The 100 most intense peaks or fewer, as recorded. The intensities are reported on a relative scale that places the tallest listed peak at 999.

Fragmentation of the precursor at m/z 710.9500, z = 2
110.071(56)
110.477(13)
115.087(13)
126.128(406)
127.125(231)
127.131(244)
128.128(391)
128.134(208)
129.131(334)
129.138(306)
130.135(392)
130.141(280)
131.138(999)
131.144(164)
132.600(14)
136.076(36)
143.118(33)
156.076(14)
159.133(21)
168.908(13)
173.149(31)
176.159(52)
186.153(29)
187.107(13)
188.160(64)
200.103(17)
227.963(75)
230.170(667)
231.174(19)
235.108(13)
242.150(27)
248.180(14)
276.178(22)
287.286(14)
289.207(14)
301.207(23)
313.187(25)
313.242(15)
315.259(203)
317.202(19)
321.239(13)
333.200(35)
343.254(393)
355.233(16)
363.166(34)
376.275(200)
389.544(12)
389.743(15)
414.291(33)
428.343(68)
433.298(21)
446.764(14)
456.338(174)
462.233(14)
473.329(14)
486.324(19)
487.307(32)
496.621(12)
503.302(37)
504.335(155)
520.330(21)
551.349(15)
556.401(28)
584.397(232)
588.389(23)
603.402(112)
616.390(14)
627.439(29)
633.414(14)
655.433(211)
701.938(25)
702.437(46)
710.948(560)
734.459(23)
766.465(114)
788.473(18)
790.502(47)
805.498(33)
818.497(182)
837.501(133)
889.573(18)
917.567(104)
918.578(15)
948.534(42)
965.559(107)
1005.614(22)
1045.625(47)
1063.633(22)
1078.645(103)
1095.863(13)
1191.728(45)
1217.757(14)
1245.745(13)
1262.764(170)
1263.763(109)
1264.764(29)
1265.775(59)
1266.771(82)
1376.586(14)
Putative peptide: [+229.1629]-LIQAYVQK[+229.1629]
Reliability: 99%
Modifications: a TMT 6/10/11-plex tag on the N-terminus and a TMT 6/10/11-plex tag on K8 | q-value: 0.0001 | Observed mass: 1419.885 Da | Residues the ladder does not order: none
Fragment ions:
reporter	126.13
reporter	127.13
reporter	127.13
reporter	128.13
reporter	128.13
reporter	129.13
reporter	129.14
reporter	130.14
reporter	130.14
reporter	131.14
reporter	131.14
Imm-Y	136.08
QA internal	200.10
intact tag	230.17
intact tag iso1	231.17
AY internal	235.11
IQ internal	242.15
IQA internal	313.19
a1	315.26
b1	343.25
QAY internal	363.17
y1	376.28
a2	428.34
b2	456.34
QAYV internal	462.23
y2-H2O	486.32
y2-NH3	487.31
y2	504.34
a3	556.40
b3	584.40
y3	603.40
a4	627.44
b4	655.43
precursor-H2O²⁺	701.94
precursor-NH3²⁺	702.44
precursor²⁺	710.95
y4	766.47
a5	790.50
b5	818.50
y5	837.50
a6	889.57
b6	917.57
y6-NH3	948.53
y6	965.56
b7	1045.63
y7	1078.65

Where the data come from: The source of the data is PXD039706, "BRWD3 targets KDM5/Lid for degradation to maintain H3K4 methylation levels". Sample origin: Drosophila melanogaster. Experimental condition: material: embryos; time: 18-24 h after egg laying; extract: anti-HA immunoprecipitation; mixed conditions: BRWD3-HA IP and Oregon-R control IP, 3 replicates each. Proteins were subjected to digestion with trypsin. Acquired on Orbitrap Fusion with HCD.